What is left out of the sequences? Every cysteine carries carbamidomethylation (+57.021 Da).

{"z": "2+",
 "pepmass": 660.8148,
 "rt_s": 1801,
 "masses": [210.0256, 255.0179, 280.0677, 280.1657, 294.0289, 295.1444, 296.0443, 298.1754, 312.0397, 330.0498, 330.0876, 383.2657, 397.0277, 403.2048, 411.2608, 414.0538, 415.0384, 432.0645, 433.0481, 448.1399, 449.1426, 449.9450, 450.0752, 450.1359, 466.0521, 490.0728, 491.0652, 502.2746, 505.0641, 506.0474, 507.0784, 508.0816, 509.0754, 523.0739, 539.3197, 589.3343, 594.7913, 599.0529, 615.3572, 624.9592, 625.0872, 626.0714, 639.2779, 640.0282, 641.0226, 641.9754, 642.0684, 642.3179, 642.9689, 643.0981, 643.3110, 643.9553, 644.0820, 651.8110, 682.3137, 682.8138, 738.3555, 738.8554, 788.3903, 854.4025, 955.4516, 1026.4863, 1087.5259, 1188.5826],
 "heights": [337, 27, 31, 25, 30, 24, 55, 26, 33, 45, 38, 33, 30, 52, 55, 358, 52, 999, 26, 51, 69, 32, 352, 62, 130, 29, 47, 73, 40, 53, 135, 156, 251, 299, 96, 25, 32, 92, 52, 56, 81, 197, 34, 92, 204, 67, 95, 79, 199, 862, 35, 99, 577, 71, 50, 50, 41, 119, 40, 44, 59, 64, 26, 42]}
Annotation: y8 (854.4025) | y9 (955.4516) | y10 (1026.4863) | b2 (295.1444) | b6 (639.2779) | b10 (1087.5259) | b11 (1188.5826) | b11 2+ (594.7913) | parent-H2O 2+ (651.8110)
Top candidate: FFATGDPTHITN
Probability: 70%
Other contenders: anything else (confidence 30%)
Observed mass: 1319.615 Da

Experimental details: Derived from Staphylococcus aureus. Activity-based protein profiling was used to find active retaining glycosidases in methicillin-resistant Staphylococcus aureus as possible drug targets. Live USA300 JE2 cells were labelled with a cocktail of three biotinylated glycosidase probes or with DMSO vehicle, in three biological replicates, and the probe-bound proteins were enriched on streptavidin and identified by LC-MS/MS. Candidate enzymes were then tested by CRISPRi silencing for growth, biofilm formation and virulence. Conditions of this sample: strain: USA300 JE2; material: cells; medium: tryptic soy agar with 100 mM MgCl2; time: 24 h growth; extract: streptavidin enrichment of probe-labelled proteins. Digestion of the proteins employed trypsin. Instrument = LTQ Orbitrap; fragmentation = CID.